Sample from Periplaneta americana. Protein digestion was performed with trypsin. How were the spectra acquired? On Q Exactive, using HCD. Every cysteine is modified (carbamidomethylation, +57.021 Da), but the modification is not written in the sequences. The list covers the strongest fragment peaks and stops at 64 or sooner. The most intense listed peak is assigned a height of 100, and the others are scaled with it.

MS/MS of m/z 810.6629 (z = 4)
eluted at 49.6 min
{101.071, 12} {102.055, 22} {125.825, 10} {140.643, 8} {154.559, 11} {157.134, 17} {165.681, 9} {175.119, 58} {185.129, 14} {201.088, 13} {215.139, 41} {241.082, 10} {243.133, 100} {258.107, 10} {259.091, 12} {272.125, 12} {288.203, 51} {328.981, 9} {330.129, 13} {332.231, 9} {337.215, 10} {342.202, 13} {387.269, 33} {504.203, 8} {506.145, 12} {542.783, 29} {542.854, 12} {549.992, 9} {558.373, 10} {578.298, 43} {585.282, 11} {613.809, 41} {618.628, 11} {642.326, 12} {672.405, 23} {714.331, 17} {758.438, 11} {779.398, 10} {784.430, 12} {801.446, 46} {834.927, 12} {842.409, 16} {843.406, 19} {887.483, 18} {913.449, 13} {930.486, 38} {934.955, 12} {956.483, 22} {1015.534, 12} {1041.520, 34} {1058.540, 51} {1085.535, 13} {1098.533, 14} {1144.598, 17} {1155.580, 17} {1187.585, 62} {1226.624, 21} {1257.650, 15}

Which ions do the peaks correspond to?
175.119  y1 +R
288.203  y2 +L
387.269  y3 +V
558.373  y4 +K[Carbamyl]
672.405  y5 +N
801.446  y6 +E
930.486  y7 +E
1058.540  y8 +Q
1187.585  y9 +E
243.133  b2 +LE
342.202  b3 +V
843.406  b7
956.483  b8 +L
542.783  b9^2+ +Q
1155.580  b10 +A
578.298  b10^2+
1226.624  b11 +A
613.809  b11^2+
834.927  b15^2+
934.955  b17^2+ +EA
784.430  y6-NH3
1041.520  y8-NH3
642.326  y10-NH3^2+
215.139  a2
157.134  int AL-CO
185.129  int AL
201.088  int EA
241.082  int EE-H2O
258.107  int EQ
259.091  int EE
272.125  int AEA
330.129  int EEA
101.071  immonium Q
102.055  immonium E

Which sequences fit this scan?
LEVEKDELQAALEEAEAALEQEENK[Carbamyl]VLR - very likely, 90%